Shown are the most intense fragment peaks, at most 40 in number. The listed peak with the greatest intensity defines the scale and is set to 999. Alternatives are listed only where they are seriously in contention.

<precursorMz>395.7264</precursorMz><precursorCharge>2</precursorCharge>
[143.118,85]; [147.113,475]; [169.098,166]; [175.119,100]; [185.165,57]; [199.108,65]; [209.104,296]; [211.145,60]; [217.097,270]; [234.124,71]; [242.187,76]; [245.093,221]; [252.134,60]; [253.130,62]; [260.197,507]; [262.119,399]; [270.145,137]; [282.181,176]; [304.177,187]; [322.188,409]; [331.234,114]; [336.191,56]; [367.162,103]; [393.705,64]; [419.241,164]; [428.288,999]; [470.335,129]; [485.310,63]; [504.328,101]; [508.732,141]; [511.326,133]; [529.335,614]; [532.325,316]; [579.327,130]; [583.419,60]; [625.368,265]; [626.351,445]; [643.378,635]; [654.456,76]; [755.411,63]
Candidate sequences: {"FNTPALK": "very high, 99%"}
Mods: none
Elemental formula: C37H59N9O10
Precursor mass error: -0.3 ppm
Share of listed intensity explained: 65%
Bonds covered: 6 of 6
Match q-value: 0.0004
Protein's organism: Mus musculus
Measured neutral mass: 789.438 Da
Residues the ladder does not order: none
Fragment annotation:
ion	m/z
y_4	428.288
y_6	643.378
y_5	529.335
y_2	260.197
y_1	147.113
y_6-NH3	626.351
b_2	262.119
y_6-H2O	625.368
b_2-NH3	245.093
internal-PAL	282.181
internal-PA	169.098
internal-TPA	270.145
y_5-H2O	511.326
y_3	331.234
y_2-H2O	242.187
a_2	234.124
internal-TP	199.108
internal-TPA-H2O	252.134

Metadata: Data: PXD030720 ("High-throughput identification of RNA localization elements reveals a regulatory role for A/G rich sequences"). Sampled organism(s): Mus musculus. The protease here was trypsin. Measurements were performed with Q Exactive HF as the instrument. Multiply charged fragments may be listed at their singly charged m/z, since the data were charge-deconvoluted.